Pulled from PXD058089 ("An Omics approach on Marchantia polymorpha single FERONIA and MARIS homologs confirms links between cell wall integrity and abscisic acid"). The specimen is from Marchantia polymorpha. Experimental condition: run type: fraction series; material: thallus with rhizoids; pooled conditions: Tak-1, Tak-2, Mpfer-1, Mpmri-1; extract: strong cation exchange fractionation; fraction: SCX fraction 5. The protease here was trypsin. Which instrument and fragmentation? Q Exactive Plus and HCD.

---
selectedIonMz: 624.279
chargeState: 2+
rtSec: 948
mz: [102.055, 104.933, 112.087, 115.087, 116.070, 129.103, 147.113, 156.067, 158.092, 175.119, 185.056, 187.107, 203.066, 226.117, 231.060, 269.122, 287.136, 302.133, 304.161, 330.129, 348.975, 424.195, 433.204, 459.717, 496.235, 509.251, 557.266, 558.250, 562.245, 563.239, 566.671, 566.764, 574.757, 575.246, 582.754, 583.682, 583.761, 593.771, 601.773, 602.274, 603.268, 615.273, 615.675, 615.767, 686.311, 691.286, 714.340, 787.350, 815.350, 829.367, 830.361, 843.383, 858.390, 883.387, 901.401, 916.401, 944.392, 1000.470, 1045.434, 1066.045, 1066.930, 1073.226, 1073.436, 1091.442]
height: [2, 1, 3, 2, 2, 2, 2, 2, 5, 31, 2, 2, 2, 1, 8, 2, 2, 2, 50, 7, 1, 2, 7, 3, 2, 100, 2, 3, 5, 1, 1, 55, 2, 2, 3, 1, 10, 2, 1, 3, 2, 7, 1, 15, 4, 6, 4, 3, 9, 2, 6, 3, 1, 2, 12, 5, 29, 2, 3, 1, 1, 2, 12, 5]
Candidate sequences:
- DDVAREEEER (prob. 99%)
Formula: C48H78N16O23
Calculated monoisotopic mass: 1246.5426 Da
Share of listed intensity explained: 84%
Cleavages seen: 9 of 9
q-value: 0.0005
Order not shown by the fragments: none
Matched peaks: 102.06 imm(E), 112.09 imm(R-NH3), 158.09 y1-NH3+, 175.12 y1+, 203.07 a2+, 231.06 b2+, 287.14 y2-NH3+, 302.13 a3+, 304.16 y2+, 330.13 b3+, 424.20 y6++, 433.20 y3+, 459.72 y7++, 509.25 y8++, 557.27 b5+, 558.25 y9-NH3++, 562.25 y4+, 566.76 y9++, 615.27 precursor-H2O++, 615.77 precursor-NH3++, 686.31 b6+, 691.29 y5+, 815.35 b7+, 830.36 y6-NH3+, 901.40 y7-NH3+, 916.40 a8+, 944.39 b8+, 1000.47 y8-NH3+, 1045.43 a9+, 1073.44 b9+